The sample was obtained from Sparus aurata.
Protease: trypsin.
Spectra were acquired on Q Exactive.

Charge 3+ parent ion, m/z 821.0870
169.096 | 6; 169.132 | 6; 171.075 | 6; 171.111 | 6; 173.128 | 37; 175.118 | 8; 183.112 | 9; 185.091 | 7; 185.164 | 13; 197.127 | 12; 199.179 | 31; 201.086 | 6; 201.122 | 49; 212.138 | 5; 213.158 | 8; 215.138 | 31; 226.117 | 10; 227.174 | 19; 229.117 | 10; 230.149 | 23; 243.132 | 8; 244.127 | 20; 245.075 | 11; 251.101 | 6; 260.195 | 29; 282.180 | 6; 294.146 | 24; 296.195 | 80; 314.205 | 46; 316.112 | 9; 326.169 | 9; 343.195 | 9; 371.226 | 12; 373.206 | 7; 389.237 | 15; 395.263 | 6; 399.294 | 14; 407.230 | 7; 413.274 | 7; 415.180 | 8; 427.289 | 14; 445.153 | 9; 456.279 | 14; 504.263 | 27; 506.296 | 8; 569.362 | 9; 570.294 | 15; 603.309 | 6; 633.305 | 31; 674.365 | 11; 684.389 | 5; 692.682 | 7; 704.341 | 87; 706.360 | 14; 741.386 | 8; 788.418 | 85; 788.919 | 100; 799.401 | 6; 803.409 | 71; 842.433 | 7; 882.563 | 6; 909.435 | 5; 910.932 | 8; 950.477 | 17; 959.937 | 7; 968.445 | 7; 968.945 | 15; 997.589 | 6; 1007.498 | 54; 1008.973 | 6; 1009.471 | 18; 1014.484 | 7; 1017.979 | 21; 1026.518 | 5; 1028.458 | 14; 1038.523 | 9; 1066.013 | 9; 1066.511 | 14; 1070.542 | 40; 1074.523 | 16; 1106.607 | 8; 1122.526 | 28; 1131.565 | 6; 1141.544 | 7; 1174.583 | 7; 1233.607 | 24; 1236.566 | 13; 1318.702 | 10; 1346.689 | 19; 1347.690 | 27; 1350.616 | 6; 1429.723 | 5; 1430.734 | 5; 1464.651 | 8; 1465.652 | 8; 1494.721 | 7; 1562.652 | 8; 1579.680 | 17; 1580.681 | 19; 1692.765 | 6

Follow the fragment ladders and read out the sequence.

Precursor record: m/z 821.0870 | charge 3+ | neutral mass 2460.239 Da.

Reading from the C-terminal end, the y series starts at water plus a proton (19.018):
y2 260.195: +241.177 = maybe K + L/I; order not shown
y3 389.237: +129.042 = E
y4 504.263: +115.026 = D
y5 633.305: +129.042 = E
y6 704.341: +71.036 = A
y7 803.409: +99.068 = V
y8 950.477: +147.068 = F
y9 1007.498: +57.021 = G
y10 1122.526: +115.028 = D
y11 1236.566: +114.040 = N
y12 1350.616: +114.050 = N
y13 1464.651: +114.035 = N
y14 1579.680: +115.029 = D
y15 1692.765: +113.085 = L/I
Intact peptide (MH+) less the final y ion: 768.48 = residues left unassigned

b series (read from the N-terminus; start 1.007, a proton):
b2 201.122: +200.115 = maybe L/I + S, or T + V; order not shown
b3 314.205: +113.083 = L/I
b4 427.289: +113.084 = L/I
b(n) 882.563: +455.274 = residues left unassigned
b(n) 997.589: +115.026 = D

From b 427.289, y 1692.765 and the neutral mass: 342.20 = maybe R + W; order not shown

Result: [gap 200.115]LL[gap 342.20]LDNNNDGFVAEDE[gap 241.177], incomplete where a mass is shown. Each L may be isoleucine.

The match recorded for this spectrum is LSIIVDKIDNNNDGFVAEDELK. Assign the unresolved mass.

- LS: calculated 200.116, observed 200.115
- VDK: calculated 342.190, observed 342.20
- LK: calculated 241.179, observed 241.177
Peptide mass: 2460.238 Da (calculated).

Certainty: very strong
Ions assigned: 171.11 internal VA | 173.13 a2 | 183.11 b2-H2O | 185.16 internal IV-CO | 199.18 internal II-CO | 201.09 internal AE | 201.12 b2 | 213.16 internal IV | 215.14 internal EL-CO | 227.17 internal II | 229.12 internal ID | 243.13 internal EL | 244.13 internal DK | 245.08 internal ED | 260.20 y2 | 296.20 b3-H2O | 314.21 b3 | 316.11 internal AED | 343.20 internal VDK | 371.23 y3-H2O | 389.24 y3 | 399.29 a4 | 413.27 internal SIIV | 415.18 internal VAED | 427.29 b4 | 445.15 internal AEDE | 456.28 internal IVDK | 504.26 y4 | 633.31 y5 | 704.34 y6 | 803.41 y7 | 882.56 b8 | 910.93 y16++ | 950.48 y8 | 959.94 y17-NH3++ | 968.45 y17++ | 968.95 y17++ isotope | 997.59 b9 | 1007.50 y9 | 1008.97 y18-H2O++ | 1009.47 y18-NH3++ | 1017.98 y18++ | 1066.01 y19-NH3++ | 1066.51 y19-NH3++ isotope | 1074.52 y19++ | 1122.53 y10 | 1174.58 y21++ | 1236.57 y11 | 1350.62 y12 | 1464.65 y13 | 1465.65 y13 isotope | 1562.65 y14-NH3 | 1579.68 y14 | 1580.68 y14 isotope | 1692.77 y15